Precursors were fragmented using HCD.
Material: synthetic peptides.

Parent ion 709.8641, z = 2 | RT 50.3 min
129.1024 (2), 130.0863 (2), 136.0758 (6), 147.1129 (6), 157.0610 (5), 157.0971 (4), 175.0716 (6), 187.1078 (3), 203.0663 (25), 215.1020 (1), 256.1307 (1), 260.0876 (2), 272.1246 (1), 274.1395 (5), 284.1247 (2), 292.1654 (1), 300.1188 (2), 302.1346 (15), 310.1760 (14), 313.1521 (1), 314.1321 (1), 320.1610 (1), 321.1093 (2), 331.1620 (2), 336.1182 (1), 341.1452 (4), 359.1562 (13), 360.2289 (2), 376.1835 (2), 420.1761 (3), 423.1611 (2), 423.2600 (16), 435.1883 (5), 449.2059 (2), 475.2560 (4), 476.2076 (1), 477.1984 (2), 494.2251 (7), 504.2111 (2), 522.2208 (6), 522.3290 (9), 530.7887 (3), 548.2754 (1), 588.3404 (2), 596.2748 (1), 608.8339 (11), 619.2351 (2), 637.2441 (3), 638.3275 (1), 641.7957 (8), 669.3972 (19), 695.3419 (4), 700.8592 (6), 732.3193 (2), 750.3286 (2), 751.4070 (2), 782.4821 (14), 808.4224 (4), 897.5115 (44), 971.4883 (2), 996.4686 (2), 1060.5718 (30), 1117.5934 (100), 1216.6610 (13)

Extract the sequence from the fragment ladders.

Since the precursor at m/z 709.8641 has charge 2+, its neutral mass is 1417.714 Da.

y ions read from the C-terminal end; the starting point is water plus a proton (19.018):
y1 147.1129: +128.0951 = K
y2 310.1760: +163.0631 = Y
y3 423.2600: +113.0840 = L/I
y4 522.3290: +99.0690 = V
y5 669.3972: +147.0682 = F
y6 782.4821: +113.0849 = L/I
y7 897.5115: +115.0294 = D
y8 1060.5718: +163.0603 = Y
y9 1117.5934: +57.0216 = G
y10 1216.6610: +99.0676 = V
Between the last y ion and the whole peptide (MH+): 202.06 = perhaps A + M, or D + S (order unknown)

The b ions, taken from the N-terminus, build up from a proton (1.007):
b2 203.0663: +202.0590 = perhaps A + M, or D + S (order unknown)
b3 302.1346: +99.0683 = V
b4 359.1562: +57.0216 = G
b5 522.2208: +163.0646 = Y
b6 637.2441: +115.0233 = D
b7 750.3286: +113.0845 = L/I
b9 996.4686: +246.1400 = perhaps F + V (order unknown)
Whole peptide (MH+, less water) minus the last b ion: 404.24 = a gap of unknown composition

Sequence with mass gaps: [gap 202.0590]VGYDLFVLYK. Each L may be isoleucine.

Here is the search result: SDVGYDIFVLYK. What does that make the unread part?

SD weighs 202.059, for the gap of 202.0590.
Peptide mass: 1417.713 Da (calculated).

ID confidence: 99%
Fragment ions: 129.1024 y1-H2O, 130.0863 y1-NH3, 136.0758 immonium Y, 147.1129 y1, 157.0971 int. VG, 175.0716 a2, 187.1078 int. DV-CO, 203.0663 b2, 215.1020 int. DV, 272.1246 int. DVG, 274.1395 a3, 284.1247 b3-H2O, 292.1654 y2-H2O, 302.1346 b3, 310.1760 y2, 320.1610 int. VGY, 331.1620 a4, 336.1182 int. GYD, 341.1452 b4-H2O, 359.1562 b4, 360.2289 int. IFV, 376.1835 int. DIF, 423.2600 y3, 435.1883 int. DVGY, 449.2059 int. GYDI, 475.2560 int. DIFV, 494.2251 a5, 504.2111 b5-H2O, 522.2208 b5, 522.3290 y4, 530.7887 y8(2+), 608.8339 y10(2+), 619.2351 b6-H2O, 637.2441 b6, 669.3972 y5, 700.8592 precursor-H2O(2+), 732.3193 b7-H2O, 750.3286 b7, 782.4821 y6, 897.5115 y7, 996.4686 b9, 1060.5718 y8, 1117.5934 y9, 1216.6610 y10